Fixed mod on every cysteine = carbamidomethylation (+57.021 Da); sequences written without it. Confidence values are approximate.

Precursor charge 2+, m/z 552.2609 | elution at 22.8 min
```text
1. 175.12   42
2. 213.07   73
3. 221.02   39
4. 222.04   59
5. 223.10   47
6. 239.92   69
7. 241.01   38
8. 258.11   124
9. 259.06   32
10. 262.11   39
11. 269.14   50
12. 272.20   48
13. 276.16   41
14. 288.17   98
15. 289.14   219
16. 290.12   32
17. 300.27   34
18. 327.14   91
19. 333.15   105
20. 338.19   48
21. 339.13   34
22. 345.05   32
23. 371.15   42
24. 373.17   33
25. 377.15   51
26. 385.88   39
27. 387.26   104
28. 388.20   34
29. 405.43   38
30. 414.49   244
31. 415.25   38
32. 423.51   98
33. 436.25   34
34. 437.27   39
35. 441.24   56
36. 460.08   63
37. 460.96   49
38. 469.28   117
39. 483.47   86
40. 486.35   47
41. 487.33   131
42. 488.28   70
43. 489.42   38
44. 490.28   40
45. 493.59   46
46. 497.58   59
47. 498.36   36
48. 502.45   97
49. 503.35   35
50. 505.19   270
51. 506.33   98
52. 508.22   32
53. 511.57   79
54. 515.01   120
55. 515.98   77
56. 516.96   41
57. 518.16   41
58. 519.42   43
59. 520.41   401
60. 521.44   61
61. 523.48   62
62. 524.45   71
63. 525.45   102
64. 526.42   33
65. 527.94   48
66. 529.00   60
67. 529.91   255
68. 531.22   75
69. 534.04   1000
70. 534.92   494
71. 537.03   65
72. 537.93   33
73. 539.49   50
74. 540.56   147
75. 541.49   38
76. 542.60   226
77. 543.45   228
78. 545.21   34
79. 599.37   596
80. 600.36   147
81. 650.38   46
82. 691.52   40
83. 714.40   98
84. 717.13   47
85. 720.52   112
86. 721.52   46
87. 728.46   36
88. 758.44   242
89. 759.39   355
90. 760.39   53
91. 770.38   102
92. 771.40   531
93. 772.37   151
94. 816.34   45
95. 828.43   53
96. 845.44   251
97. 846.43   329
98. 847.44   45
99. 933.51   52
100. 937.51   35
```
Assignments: -
Best candidate: unidentified
Neutral mass: 1102.507 Da

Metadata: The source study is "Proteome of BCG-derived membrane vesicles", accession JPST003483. Sample species: Mycobacterium tuberculosis variant bovis BCG. Sample conditions: strain: BCG; material: membrane vesicles; extract: SDS-PAGE in-gel tryptic digest. The digest was prepared with trypsin. The data come from LTQ Orbitrap Velos Pro. MS2 resolution: low (0.5 m/z tolerance).